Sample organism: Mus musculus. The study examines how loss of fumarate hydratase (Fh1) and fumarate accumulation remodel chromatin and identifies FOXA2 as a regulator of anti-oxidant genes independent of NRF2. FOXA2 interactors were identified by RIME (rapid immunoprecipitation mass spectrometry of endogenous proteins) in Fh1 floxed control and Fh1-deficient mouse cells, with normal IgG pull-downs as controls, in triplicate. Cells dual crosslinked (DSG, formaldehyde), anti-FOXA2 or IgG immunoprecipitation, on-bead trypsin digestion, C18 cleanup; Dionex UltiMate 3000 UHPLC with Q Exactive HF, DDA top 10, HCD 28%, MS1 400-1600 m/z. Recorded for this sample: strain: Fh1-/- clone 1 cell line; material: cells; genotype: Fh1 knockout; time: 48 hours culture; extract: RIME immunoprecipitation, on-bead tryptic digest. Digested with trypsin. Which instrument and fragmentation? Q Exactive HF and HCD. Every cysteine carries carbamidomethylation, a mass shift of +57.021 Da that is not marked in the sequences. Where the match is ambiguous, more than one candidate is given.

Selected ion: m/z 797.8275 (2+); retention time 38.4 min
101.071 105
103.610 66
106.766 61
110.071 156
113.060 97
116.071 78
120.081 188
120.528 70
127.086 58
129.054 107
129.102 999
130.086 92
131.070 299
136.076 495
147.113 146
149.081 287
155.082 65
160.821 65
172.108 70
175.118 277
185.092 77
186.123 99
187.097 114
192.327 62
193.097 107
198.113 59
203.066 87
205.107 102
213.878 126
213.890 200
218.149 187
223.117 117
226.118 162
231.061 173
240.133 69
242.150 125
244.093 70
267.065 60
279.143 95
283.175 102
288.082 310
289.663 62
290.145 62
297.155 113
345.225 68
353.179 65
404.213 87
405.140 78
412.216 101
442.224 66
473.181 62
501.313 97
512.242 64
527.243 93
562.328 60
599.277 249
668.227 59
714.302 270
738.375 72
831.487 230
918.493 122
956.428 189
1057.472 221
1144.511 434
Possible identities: {"DDGYSTK[+114.0317]DSYSSR": "fairly high"}
Elemental formula: C65H95N17O30 | Bonds covered: 9 of 12 | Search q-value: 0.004
Annotated peaks:
* 136.076 = imm. Y
* 1144.511 = y9+
* 288.082 = b3+
* 175.118 = y1+
* 714.302 = y6+
* 599.277 = y5+
* 1057.472 = y8+
* 956.428 = y7+
* 231.061 = b2+
* 203.066 = a2+
* 512.242 = y4+